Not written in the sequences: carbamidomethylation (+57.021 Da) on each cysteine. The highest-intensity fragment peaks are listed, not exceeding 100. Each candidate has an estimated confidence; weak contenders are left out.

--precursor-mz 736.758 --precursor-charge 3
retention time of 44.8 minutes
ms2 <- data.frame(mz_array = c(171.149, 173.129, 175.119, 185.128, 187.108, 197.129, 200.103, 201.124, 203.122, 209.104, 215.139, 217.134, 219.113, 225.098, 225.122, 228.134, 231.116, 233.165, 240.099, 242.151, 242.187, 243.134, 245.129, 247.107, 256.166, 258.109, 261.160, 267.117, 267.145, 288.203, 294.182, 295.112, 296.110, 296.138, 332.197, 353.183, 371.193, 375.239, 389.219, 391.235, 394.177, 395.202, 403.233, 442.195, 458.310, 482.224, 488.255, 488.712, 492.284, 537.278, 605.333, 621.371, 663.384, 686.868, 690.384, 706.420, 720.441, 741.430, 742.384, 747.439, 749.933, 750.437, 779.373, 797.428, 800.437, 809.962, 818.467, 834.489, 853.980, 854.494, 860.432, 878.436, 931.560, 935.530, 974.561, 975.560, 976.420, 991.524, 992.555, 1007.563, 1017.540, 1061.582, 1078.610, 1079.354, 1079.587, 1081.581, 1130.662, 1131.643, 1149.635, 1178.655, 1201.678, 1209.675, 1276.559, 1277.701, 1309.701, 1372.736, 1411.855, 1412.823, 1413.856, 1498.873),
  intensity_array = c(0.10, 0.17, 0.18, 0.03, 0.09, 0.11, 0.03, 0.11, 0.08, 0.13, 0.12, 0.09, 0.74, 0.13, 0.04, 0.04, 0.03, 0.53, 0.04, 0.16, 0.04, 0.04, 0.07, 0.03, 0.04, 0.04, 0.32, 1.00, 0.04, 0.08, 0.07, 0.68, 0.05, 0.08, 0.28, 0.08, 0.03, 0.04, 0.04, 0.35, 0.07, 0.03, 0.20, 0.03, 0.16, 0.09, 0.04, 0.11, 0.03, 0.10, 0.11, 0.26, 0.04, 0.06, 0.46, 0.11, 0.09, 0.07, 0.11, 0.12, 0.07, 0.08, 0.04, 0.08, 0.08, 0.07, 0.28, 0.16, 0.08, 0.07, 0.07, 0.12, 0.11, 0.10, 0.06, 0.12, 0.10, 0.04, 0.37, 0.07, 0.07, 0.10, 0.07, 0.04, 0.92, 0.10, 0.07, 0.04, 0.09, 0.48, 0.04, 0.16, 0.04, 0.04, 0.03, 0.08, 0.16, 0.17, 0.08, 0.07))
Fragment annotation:
m/z 233.165: a2
m/z 242.151: int(AAV)
m/z 256.166: int(LAA)
m/z 261.160: b2
m/z 294.182: y2
m/z 296.138: int(AHS)
m/z 332.197: b3
m/z 375.239: a4
m/z 391.235: y3
m/z 395.202: int(VAHS)
m/z 403.233: b4
m/z 492.284: y4
m/z 690.384: y6
m/z 706.420: y13++
m/z 741.430: y14-NH3++
m/z 749.933: y14++
m/z 750.437: y14++ 13C
m/z 797.428: b8
m/z 809.962: y15-NH3++
m/z 818.467: y7
m/z 853.980: y16++
m/z 931.560: y8
m/z 974.561: y19++
m/z 1007.563: b10
m/z 1078.610: b11
m/z 1130.662: y10
m/z 1131.643: b12-H2O
m/z 1149.635: b12
m/z 1201.678: y11
m/z 1277.701: b13
m/z 1411.855: y13
m/z 1498.873: y14
Ranking:
* FLAAVAHSPLAAQLKPTTPFK	99%
Modifications: none | Molecular formula: C105H166N26O26 | Calculated monoisotopic mass: 2207.2467 Da | Intensity explained: 31% | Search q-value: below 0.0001 | Protein's organism: Mus musculus

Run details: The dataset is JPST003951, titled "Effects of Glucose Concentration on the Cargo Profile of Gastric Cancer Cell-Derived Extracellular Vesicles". Organism(s): Mus musculus. Sample conditions: strain: GAN-KP gastric cancer cells; material: extracellular vesicles from conditioned medium. Digestion was done with trypsin. The mass spectrometer was Q Exactive.